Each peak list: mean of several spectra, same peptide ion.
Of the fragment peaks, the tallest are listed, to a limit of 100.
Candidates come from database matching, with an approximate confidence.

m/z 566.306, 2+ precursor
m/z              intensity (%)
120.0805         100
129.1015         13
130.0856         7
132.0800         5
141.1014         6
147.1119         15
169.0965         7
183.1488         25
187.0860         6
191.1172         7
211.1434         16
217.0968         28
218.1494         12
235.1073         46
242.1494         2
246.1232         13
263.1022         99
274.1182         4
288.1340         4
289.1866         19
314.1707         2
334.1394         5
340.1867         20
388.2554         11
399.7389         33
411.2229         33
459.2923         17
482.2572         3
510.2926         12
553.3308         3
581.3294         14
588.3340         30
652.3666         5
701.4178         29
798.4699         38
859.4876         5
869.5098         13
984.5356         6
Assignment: FDAPLEAVAAK (confidence 99%)
PTMs: none | Calculated monoisotopic mass: 1130.5972 Da | Cleavages seen: 10 of 10 | Order not shown by the fragments: none
Ions assigned:
* 147.11 = y1 +K
* 218.15 = y2 +A
* 289.19 = y3 +A
* 388.26 = y4 +V
* 459.29 = y5 +A
* 588.33 = y6 +E
* 701.42 = y7 +L
* 798.47 = y8 +P
* 399.74 = y8++
* 869.51 = y9 +A
* 984.54 = y10 +D
* 263.10 = b2 +FD
* 334.14 = b3 +A
* 129.10 = y1-H2O
* 130.09 = y1-NH3
* 235.11 = a2
* 141.10 = int. AP-CO
* 169.10 = int. AP
* 183.15 = int. PL-CO
* 211.14 = int. PL
* 242.15 = int. AVA
* 314.17 = int. LEA
* 340.19 = int. PLE
* 411.22 = int. APLE
* 510.29 = int. PLEAV
* 581.33 = int. PLEAVA
* 120.08 = immonium F

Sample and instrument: The sample derives from Homo sapiens. Fragmentation technique: HCD.